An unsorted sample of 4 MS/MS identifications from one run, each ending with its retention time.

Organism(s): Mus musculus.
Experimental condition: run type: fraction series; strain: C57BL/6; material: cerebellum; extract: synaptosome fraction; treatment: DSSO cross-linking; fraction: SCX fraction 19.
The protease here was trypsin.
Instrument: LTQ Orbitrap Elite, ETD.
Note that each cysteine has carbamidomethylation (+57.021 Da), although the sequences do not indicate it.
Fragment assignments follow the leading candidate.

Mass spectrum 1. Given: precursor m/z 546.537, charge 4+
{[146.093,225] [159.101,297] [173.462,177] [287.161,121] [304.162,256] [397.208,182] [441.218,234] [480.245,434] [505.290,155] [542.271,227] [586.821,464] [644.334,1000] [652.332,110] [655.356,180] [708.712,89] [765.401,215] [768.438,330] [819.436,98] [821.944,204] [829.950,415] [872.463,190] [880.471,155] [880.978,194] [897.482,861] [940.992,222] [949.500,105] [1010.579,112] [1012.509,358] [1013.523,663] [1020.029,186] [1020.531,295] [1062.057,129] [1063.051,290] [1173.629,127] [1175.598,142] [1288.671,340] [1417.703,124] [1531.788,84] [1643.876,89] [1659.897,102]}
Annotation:
159.101: z1 +R
287.161: z2 +Q
505.290: z8++
586.821: z9++ +Y
644.334: z10++ +D
765.401: z12++ +LE
821.944: z13++ +L
872.463: z14++ +T
940.992: z15++ +H
1020.029: z17++ +TG
146.093: c1 +Q
304.162: c3 +TG
441.218: c4 +H
542.271: c5 +T
655.356: c6 +L
768.438: c7 +L
897.482: c8 +E
1012.509: c9 +D
949.500: c16++
1013.523: c17++ +Q
1010.579: z8+H
1288.671: z10+H
1643.876: z13+H
1020.531: z17++ 13C
Suggested sequence: QTGHTLLEDYQIVERPQR, near certain
Retention time: 94.0 min

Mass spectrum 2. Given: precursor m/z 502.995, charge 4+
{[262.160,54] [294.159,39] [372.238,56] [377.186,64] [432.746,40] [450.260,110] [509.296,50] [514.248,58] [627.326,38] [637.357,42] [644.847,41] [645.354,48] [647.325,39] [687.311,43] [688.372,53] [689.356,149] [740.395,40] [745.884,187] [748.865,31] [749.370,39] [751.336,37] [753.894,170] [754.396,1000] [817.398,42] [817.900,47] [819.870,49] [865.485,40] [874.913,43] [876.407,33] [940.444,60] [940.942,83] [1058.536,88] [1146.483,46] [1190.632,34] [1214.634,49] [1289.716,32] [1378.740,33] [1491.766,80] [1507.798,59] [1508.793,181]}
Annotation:
372.238: z3 +LQK
509.296: z4 +H
637.357: z5 +Q
432.746: z7++ +QV
748.865: z13++
817.398: z14++ +H
874.913: z15++ +D
262.160: c2 +LM
377.186: c3 +D
514.248: c4 +H
627.326: c5 +I
1146.483: c10
687.311: c12++ +QV
751.336: c13++ +Q
819.870: c14++ +H
876.407: c15++ +L
940.444: c16++ +Q
749.370: z13++ 13C
817.900: z14++ 13C
940.942: c16++ 13C
Suggested sequence: LMDHICAACGQVQHLQK, near certain
Retention time: 67.5 min

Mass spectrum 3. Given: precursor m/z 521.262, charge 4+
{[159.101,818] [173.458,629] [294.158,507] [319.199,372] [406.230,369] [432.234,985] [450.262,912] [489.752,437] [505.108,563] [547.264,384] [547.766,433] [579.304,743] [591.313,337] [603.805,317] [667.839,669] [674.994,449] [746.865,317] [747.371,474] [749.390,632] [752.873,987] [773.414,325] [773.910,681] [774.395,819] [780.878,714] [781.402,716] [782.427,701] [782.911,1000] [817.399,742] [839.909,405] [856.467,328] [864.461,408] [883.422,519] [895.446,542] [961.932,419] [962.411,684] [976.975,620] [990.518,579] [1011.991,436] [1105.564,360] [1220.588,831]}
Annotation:
294.158: z2 +YK
450.262: z3 +R
579.304: z4 +E
432.234: z6++ +RQ
489.752: z7++ +D
547.264: z8++ +D
603.805: z9++ +I
667.839: z10++ +Q
746.865: z12++ +TG
319.199: c3 +LST
406.230: c4 +S
591.313: c6 +AN
749.390: c8 +TG
990.518: c10 +QI
1105.564: c11 +D
1220.588: c12 +D
752.873: c14++ +RQ
817.399: c15++ +E
895.446: c16++ +R
976.975: c17++ +Y
547.766: z8++ 13C
747.371: z12++ 13C
Suggested sequence: LSTSANTGQIDDRQERYK, near certain
Retention time: 44.4 min

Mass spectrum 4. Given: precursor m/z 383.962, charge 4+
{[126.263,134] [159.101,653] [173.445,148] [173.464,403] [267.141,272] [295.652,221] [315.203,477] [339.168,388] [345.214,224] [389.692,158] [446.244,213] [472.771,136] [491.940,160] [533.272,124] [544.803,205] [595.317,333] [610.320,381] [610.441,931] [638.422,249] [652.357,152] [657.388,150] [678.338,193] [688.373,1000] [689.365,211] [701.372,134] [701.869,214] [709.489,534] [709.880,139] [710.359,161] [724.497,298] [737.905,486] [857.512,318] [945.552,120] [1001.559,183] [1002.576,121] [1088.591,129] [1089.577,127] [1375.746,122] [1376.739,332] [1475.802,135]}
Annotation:
159.101: z1 +R
315.203: z2 +R
446.244: z3 +M
533.272: z4 +S
267.141: z4++
295.652: z5++ +G
339.168: z6++ +S
389.692: z7++ +T
595.317: z11++
345.214: c3 +VDL
657.388: c6 +KPS
857.512: c8 +VT
472.771: c9++ +S
1001.559: c10 +G
1088.591: c11 +S
544.803: c11++
610.320: c12++ +M
1375.746: c13 +R
688.373: c13++
678.338: z6+H
Suggested sequence: VDLKPSVTSGSMRR, near certain
Retention time: 52.4 min